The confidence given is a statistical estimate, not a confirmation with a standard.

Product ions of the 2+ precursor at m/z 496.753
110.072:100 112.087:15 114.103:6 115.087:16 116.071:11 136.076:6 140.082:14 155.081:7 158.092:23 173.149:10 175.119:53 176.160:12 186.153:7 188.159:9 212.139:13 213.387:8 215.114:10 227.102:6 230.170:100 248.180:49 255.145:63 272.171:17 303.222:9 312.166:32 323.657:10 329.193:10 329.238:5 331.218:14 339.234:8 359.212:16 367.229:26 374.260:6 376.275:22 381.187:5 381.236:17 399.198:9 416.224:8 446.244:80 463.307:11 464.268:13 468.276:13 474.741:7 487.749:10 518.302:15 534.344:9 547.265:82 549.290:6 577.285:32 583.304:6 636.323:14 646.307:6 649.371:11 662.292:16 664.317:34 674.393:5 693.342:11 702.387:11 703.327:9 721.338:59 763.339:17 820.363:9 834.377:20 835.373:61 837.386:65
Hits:
- [TMT6plex]-TDMSGPR 99%
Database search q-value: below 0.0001 | Organism: Equus caballus | Measured neutral mass: 991.491 Da
Ion assignments:
R-NH3 immonium 112.087
internal-GP 155.081
y1-NH3 158.092
y1 175.119
intact tag 230.170
y2-NH3 255.145
y2 272.171
a1 303.222
y3-NH3 312.166
y3 329.193
b1 331.218
y4-NH3 399.198
y4 416.224
b2 446.244
prec-H2O^2+ 487.749
y5 547.265
a3 549.290
b3 577.285
a4 636.323
b4-H2O 646.307
y6 662.292
b4 664.317
a5 693.342
b5-H2O 703.327
b5 721.338

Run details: The sample originates from Equus caballus. Conditions of this sample: strain: Warmblood; material: gluteus medius muscle; mixed groups: myofibrillar myopathy and control horses in one TMT10 set; extract: RIPA buffer protein extract, tryptic peptides. Protease: trypsin. Source instrument: Q Exactive HF.